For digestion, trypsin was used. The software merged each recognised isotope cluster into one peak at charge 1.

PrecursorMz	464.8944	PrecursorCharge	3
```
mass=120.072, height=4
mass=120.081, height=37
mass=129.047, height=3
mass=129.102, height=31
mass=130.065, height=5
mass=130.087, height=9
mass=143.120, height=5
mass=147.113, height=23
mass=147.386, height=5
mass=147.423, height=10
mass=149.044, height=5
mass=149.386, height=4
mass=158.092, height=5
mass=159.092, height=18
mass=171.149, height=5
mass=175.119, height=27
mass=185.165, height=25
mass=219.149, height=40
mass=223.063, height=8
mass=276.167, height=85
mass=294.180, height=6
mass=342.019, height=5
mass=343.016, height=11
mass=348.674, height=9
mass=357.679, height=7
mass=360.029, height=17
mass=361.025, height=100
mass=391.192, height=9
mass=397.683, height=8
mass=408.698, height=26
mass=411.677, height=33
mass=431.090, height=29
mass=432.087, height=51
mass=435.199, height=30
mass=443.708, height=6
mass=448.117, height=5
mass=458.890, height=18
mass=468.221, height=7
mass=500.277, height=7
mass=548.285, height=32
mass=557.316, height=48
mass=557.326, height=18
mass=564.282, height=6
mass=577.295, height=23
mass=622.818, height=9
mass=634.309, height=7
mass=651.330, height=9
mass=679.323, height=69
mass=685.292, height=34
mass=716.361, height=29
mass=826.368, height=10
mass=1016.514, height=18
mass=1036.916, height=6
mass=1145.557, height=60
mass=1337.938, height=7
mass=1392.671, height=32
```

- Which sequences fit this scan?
  RYDLMHSVN[+0.9840]TR - 99%

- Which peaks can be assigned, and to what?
  175.119: y(1) +R, 276.167: y(2) +T, 391.192: y(3) +N[+0.9840], 577.295: y(5) +SV, 357.679: y(6) 2+ +H, 435.199: b(3) +RYD, 548.285: b(4) +L, 679.323: b(5) +M, 408.698: b(6) 2+ +H, 158.092: y(1)-NH3, 348.674: y(6)-H2O 2+, 651.330: a(5), 458.890: precursor-H2O 3+, 1392.671: precursor